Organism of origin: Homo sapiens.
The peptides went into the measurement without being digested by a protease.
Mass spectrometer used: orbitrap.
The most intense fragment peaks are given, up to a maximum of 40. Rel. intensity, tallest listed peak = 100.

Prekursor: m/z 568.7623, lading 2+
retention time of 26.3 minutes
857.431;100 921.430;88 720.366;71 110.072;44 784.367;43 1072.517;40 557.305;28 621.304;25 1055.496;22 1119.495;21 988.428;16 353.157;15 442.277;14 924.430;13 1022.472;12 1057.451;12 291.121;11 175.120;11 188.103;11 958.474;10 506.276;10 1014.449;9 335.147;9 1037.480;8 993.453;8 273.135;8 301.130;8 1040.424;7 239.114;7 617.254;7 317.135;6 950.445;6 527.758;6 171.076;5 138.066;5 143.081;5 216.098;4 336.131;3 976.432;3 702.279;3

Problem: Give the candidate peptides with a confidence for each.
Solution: NTHYDAIM(ox)R, probability 99%

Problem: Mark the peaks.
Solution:
y1: 175.120
y4: 506.276
y5: 621.304
y6: 784.367
y7: 921.430
y8: 1022.472
b2: 216.098
b3: 353.157
b6: 702.279
y4-CH4SO: 442.277
y5-CH4SO: 557.305
y6-CH4SO: 720.366
y7-CH4SO: 857.431
y8-CH4SO: 958.474
b3-H2O: 335.147
b3-NH3: 336.131
a2: 188.103
imm(H): 110.072

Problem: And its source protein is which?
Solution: ER degradation-enhancing alpha-mannosidase-like protein 3 (EDEM3, Q9BZQ6), residues 316 to 324.

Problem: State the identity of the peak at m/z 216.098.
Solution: The peak at m/z 216.098 is b2: the first 2 residues (NT), charge 1+.

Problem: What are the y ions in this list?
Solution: y1, y4, y5, y6, y7 and y8.